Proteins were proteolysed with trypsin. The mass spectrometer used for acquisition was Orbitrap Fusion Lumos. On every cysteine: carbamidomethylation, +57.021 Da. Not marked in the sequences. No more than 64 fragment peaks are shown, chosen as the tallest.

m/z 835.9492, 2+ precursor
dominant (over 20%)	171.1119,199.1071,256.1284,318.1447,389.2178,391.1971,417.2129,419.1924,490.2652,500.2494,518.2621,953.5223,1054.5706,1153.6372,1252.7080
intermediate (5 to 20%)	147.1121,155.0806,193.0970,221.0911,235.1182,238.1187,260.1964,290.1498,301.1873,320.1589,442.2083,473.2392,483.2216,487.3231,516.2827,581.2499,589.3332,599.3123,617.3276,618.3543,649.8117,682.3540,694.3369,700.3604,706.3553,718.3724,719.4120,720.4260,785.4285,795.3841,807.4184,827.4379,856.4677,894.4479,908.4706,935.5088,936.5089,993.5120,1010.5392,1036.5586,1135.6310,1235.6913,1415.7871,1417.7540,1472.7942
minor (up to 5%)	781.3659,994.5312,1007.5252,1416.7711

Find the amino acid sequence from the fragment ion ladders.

The precursor has m/z 835.9492 and charge 2+, which gives a neutral mass of 1669.884 Da.

y series, read from the C-terminus, starting from water plus a proton (19.018):
y1 147.1121: +128.0943 = K
y2 260.1964: +113.0843 = L/I
y4 487.3231: +227.1267 = possibly A + R, or L/I + N, or Q + V
y6 719.4120: +232.0889 = possibly M + T
y7 856.4677: +137.0557 = H
y8 953.5223: +97.0546 = P
y9 1054.5706: +101.0483 = T
y10 1153.6372: +99.0666 = V
y11 1252.7080: +99.0708 = V
y13 1472.7942: +220.0862 = possibly G + Y
From the last y ion to the intact peptide (MH+): 198.10 = possibly P + T

b series, read from the N-terminus, starting from a proton (1.007):
b2 199.1071: +198.0998 = possibly P + T
b3 256.1284: +57.0213 = G
b4 419.1924: +163.0640 = Y
b5 518.2621: +99.0697 = V
b6 617.3276: +99.0655 = V
b7 718.3724: +101.0448 = T

So far the sequence reads <gap 198.0998>GYVVTPH<gap 232.0889><gap 227.1267>LK, with masses in place of the unread parts. Read L as L or I.

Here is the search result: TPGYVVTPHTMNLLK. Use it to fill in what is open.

The gap of 198.0998 is TP, calculated 198.100.
The gap of 232.0889 is TM, calculated 232.088.
The gap of 227.1267 is NL, calculated 227.127.
Total: 1669.886 Da calculated, 1669.884 Da from the precursor.

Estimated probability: 0.99
Assignments: y1 (147.1121); internal PG (155.0806); a2 (171.1119); internal GY-CO (193.0970); b2 (199.1071); internal GY (221.0911); internal PH (235.1182); b3-H2O (238.1187); b3 (256.1284); y2 (260.1964); internal PGY (318.1447); internal GYV (320.1589); a4 (391.1971); internal PGYV (417.2129); b4 (419.1924); y4 (487.3231); a5 (490.2652); b5-H2O (500.2494); internal PGYVV (516.2827); b5 (518.2621); internal PHTMN (581.2499); a6 (589.3332); b6-H2O (599.3123); b6 (617.3276); b12²⁺ (649.8117); internal PHTMNL (694.3369); b7-H2O (700.3604); b13²⁺ (706.3553); b7 (718.3724); y6 (719.4120); y14²⁺ (785.4285); parent-NH3²⁺ (827.4379); y7 (856.4677); y8-H2O (935.5088); y8 (953.5223); y9-H2O (1036.5586); y9 (1054.5706); y10-H2O (1135.6310); y10 (1153.6372); y11-NH3 (1235.6913); y11 (1252.7080); y13 (1472.7942)